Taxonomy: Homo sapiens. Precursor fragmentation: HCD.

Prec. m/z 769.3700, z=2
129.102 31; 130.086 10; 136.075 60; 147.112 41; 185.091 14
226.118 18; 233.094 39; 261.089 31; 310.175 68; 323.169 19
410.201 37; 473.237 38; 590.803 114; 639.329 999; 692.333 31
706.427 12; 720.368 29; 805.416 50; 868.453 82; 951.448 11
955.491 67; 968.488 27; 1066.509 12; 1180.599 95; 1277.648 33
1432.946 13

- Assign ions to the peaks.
  * 129.102 = y1-H2O
* 130.086 = y1-NH3
* 136.075 = immonium Y
* 147.112 = y1
* 185.091 = internal SP
* 226.118 = internal PQ
* 233.094 = a2
* 261.089 = b2
* 310.175 = y2
* 323.169 = internal PPQ
* 410.201 = internal PPQS
* 473.237 = y3
* 590.803 = y10²⁺
* 639.329 = y11²⁺
* 868.453 = y7
* 955.491 = y8
* 1066.509 = y9-NH3
* 1180.599 = y10
* 1277.648 = y11

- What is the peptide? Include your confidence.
  EMPPQSPANIYYK
Probability correct: 99%
Not ruled out: none found

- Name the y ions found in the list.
  y1, y2, y3, y7, y8, y10 and y11.

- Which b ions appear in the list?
  b2.

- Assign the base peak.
  m/z 639.329 is identified as y11²⁺, representing the last 11 residues (PPQSPANIYYK), charge 2+.